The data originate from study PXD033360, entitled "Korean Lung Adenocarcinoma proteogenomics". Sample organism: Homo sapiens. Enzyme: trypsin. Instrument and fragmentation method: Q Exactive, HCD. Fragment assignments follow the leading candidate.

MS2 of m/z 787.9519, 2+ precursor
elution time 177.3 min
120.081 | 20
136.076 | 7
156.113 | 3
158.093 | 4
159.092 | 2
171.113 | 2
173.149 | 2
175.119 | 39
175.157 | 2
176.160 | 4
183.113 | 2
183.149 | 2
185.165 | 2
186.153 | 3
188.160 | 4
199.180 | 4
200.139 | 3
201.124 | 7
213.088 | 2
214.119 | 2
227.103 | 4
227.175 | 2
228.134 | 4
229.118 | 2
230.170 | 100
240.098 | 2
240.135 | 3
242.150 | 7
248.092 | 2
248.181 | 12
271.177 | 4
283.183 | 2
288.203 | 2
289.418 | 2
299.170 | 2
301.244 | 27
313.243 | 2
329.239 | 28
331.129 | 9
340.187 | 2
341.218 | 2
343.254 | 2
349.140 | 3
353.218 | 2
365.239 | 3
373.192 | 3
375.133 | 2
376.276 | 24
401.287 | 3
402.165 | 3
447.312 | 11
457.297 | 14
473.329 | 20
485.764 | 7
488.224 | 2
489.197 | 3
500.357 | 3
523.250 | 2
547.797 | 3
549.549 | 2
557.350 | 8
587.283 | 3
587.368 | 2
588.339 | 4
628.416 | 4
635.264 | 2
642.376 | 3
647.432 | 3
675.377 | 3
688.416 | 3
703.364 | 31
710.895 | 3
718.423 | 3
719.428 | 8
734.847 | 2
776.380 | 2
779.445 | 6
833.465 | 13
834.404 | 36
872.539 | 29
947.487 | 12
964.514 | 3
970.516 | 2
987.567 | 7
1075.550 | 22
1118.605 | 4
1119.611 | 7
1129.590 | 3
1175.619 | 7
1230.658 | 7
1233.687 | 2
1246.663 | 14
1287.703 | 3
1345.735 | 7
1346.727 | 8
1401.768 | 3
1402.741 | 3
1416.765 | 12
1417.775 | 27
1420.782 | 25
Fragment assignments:
158.09 y1-NH3
175.12 y1
230.17 whole tag
271.18 y2-NH3
288.20 y2
301.24 a1
329.24 b1
341.22 LQV internal
373.19 MLQ internal
375.13 QMD internal
401.29 y3
457.30 b2
500.36 y4
588.34 b3
628.42 y5
703.36 b4
779.45 prec-NH3^2+
834.40 b5
872.54 y7
947.49 b6
987.57 y8
1075.55 b7
1118.61 y9
1246.66 y10
1287.70 b9
Peptide: (tmt)-VQMDMLQVLLR - 0.99
Calculated monoisotopic mass: 1573.8887 Da
Taxon: Homo sapiens
Order not fixed by the main ion series: none